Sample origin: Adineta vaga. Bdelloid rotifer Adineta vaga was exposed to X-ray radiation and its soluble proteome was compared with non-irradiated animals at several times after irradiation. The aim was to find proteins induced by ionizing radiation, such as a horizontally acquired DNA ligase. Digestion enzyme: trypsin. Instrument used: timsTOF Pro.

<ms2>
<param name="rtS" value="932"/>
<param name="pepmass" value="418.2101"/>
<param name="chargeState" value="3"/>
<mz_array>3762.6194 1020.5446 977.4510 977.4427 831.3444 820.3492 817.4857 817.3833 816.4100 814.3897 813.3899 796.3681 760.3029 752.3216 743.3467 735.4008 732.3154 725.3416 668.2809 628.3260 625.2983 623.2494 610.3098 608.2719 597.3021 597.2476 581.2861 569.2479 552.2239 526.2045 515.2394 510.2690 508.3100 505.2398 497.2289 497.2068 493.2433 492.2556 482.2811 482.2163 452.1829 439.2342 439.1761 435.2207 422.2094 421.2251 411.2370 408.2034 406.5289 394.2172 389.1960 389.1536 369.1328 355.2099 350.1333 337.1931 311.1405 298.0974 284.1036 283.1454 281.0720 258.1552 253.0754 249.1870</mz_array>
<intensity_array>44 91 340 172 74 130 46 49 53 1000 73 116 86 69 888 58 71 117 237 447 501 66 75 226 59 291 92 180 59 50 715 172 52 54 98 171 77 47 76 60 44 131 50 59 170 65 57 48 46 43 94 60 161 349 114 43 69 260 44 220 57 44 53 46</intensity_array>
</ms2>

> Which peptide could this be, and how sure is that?
KFYADLC[Carbamidomethyl]HAK (prob. 99%)

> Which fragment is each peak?
283.1454 internal FY-28; 298.0974 internal C[Carbamidomethyl]H; 311.1405 internal FY; 350.1333 internal YAD; 355.2099 y3; 369.1328 internal C[Carbamidomethyl]HA; 411.2370 a3; 421.2251 b3-18; 422.2094 b3-17; 439.2342 b3; 482.2163 internal LC[Carbamidomethyl]HA; 492.2556 b4-18; 493.2433 b4-17; 497.2068 internal FYAD; 497.2289 y4-18; 510.2690 b4; 515.2394 y4; 526.2045 internal DLC[Carbamidomethyl]H; 597.3021 a5; 608.2719 b5-17; 625.2983 b5; 628.3260 y5; 725.3416 y6-18; 743.3467 y6; 796.3681 y7-18; 814.3897 y7; 977.4510 y8

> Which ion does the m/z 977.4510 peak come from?
The signal at m/z 977.4510 is annotated y8: the last 8 residues (YADLCHAK), charge 1+.

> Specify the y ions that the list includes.
y3, y4, y5, y6, y7 and y8.

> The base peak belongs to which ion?
The m/z 814.3897 peak is y7, meaning the last 7 residues (ADLCHAK), charge 1+.